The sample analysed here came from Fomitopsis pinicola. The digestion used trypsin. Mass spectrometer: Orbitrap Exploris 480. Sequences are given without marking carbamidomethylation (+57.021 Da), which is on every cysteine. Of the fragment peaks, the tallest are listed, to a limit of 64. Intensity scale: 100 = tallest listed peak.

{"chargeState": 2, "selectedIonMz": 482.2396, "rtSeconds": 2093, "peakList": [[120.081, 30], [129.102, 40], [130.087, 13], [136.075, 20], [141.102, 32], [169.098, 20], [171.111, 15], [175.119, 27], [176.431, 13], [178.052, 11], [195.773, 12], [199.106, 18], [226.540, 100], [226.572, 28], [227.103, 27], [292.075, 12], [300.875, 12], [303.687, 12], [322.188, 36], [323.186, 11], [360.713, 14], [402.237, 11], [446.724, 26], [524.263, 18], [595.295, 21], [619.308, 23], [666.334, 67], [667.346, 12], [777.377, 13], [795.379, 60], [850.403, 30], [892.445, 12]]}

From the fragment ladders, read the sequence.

The precursor has m/z 482.2396 and charge 2+, which gives a neutral mass of 962.465 Da.

Beginning at water plus a proton (19.018), read the y ions from the C-terminus:
y1 175.119: +156.101 = R
y 524.263: +349.144 = possibly W + Y (order not shown)
y 595.295: +71.032 = A
y 666.334: +71.039 = A
y 795.379: +129.045 = E
y 892.445: +97.066 = P
Gap from the last y ion to MH+: 71.03 = A

These steps get as far as APEAA(349.144 Da)R, leaving the gaps open.

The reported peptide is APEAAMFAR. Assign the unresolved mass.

Gap 349.144 -> MFA (349.146)
Calculated mass 962.464 Da; observed 962.465 Da.

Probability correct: 99%
Annotated peaks: 175.119 -> y1, 524.263 -> y4, 595.295 -> y5, 666.334 -> y6, 795.379 -> y7, 892.445 -> y8, 446.724 -> y8^2+, 169.098 -> b2, 777.377 -> y7-18, 141.102 -> a2, 199.106 -> PE-28 internal, 227.103 -> PE internal, 120.081 -> immonium F